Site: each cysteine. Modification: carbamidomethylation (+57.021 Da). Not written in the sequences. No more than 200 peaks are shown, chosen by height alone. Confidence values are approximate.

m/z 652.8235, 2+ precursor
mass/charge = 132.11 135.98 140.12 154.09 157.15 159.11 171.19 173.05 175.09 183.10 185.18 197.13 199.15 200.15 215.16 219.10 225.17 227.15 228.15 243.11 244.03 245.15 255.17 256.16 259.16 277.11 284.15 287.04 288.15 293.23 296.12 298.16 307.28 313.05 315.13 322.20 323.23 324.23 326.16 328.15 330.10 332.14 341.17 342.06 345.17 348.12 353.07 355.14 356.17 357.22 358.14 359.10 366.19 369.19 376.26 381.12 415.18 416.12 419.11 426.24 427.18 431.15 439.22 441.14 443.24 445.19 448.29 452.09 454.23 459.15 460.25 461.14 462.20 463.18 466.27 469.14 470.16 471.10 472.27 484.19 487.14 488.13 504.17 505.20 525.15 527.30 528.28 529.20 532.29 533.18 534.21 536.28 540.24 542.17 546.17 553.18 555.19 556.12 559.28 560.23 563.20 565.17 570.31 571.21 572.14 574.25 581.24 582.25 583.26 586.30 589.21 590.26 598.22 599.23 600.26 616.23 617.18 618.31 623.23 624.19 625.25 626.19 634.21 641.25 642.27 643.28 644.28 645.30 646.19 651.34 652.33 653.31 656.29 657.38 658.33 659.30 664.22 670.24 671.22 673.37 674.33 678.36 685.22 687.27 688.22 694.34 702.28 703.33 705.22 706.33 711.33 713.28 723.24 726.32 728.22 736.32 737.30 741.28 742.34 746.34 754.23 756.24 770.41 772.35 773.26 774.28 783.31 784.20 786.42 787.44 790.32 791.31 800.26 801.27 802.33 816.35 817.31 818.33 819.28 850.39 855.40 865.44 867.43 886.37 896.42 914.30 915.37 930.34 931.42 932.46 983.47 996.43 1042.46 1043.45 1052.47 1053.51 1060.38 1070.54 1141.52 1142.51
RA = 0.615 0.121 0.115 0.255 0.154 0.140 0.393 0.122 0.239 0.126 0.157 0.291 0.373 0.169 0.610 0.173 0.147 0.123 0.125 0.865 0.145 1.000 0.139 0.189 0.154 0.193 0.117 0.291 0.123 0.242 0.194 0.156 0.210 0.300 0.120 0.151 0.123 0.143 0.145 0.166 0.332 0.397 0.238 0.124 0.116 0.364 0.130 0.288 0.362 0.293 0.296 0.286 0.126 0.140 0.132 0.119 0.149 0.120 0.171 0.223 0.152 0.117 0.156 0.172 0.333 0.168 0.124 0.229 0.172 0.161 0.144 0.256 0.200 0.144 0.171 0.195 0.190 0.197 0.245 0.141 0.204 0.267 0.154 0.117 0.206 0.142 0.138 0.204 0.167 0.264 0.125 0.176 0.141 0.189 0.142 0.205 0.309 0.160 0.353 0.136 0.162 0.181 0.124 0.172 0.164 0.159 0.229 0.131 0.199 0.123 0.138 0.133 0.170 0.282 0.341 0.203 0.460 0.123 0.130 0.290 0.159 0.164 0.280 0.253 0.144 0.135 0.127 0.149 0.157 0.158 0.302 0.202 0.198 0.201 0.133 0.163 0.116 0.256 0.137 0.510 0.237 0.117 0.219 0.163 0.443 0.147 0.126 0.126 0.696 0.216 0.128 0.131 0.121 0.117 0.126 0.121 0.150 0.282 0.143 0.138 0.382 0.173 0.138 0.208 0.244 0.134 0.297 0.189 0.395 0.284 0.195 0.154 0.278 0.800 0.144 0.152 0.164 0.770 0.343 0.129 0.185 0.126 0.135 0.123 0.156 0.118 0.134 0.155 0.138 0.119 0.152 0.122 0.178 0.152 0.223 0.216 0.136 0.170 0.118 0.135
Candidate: GDNAEM(ox)AIIELI
Estimated probability: 99%
Calculated mass: 1303.6330 Da
Precursor error: -0.4 ppm
Explained intensity: 20%
Organism: Trichodesmium erythraeum
Precursor neutral mass: 1303.632 Da
Interpreted peaks:
132.11,y_1+
173.05,b_2+
227.15,y_2-H2O+
245.15,y_2+
287.04,b_3+
330.10,a_4+
358.14,b_4+
459.15,a_5+
469.14,b_5-H2O+
487.14,b_5+
600.26,y_5+
617.18,b_6-NH3+
618.31,b_6-NH3+ isotope
634.21,b_6+
688.22,b_7-NH3+
705.22,b_7+
706.33,b_7+ isotope
800.26,b_8-H2O+
801.27,b_8-NH3+
802.33,b_8-NH3+ isotope
818.33,b_8+ or y_7+
1042.46,b_10-H2O+
1060.38,b_10+

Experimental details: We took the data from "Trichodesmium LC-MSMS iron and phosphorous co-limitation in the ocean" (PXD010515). The sample was taken from Trichodesmium erythraeum IMS101. Experimental condition: strain: IMS101. The sample was digested using trypsin. Instrument = Orbitrap Fusion. Fragment tolerance: 0.5 m/z.